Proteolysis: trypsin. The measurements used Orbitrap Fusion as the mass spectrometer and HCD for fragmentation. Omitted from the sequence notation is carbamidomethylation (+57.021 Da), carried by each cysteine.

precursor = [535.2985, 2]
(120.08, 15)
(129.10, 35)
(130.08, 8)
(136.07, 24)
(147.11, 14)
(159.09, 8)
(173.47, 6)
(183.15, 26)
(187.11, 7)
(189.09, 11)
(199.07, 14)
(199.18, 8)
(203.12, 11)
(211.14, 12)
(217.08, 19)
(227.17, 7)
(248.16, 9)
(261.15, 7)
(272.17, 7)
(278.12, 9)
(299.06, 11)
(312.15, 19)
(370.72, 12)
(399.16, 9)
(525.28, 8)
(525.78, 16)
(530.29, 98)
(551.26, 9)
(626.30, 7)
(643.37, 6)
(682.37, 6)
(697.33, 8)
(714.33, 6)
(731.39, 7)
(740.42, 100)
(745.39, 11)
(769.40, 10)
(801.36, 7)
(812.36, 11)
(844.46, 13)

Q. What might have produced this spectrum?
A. DTIPIPTGGAK - 99%

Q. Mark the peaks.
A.
129.10 y1-H2O
130.08 y1-NH3
147.11 y1
183.15 internal IP-CO
189.09 a2
199.07 b2-H2O
211.14 internal IP
217.08 b2
312.15 b3-H2O
370.72 y8 2+
530.29 y6
643.37 y7
740.42 y8